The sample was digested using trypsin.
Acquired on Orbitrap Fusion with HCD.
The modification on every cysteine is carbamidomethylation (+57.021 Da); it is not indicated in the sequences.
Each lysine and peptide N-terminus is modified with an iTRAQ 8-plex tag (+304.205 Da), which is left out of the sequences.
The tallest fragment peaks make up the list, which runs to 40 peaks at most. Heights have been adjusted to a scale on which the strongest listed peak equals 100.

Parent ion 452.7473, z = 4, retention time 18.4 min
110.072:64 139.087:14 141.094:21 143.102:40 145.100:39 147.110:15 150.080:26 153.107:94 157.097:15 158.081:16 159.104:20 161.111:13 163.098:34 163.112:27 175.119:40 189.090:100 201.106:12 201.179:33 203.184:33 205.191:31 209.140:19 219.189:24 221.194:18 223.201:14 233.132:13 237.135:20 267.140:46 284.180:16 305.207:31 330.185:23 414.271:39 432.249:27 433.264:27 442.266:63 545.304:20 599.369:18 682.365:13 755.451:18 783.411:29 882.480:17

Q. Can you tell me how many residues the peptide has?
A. 12 residues in total.

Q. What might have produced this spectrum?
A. QEQVHVTHEQIR
Confidence in the match: near certain
Alternative assignments: -

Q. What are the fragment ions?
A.
110.072: immonium H
175.119: y1
545.304: y4
682.365: y5
783.411: y6
882.480: y7

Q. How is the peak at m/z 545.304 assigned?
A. You are looking at y4 at m/z 545.304, which corresponds to the last 4 residues (EQIR), charge 1+.

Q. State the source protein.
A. Titin (A0A8D0P1X1), residues 502 to 513; number of other genes with the same peptide: 32.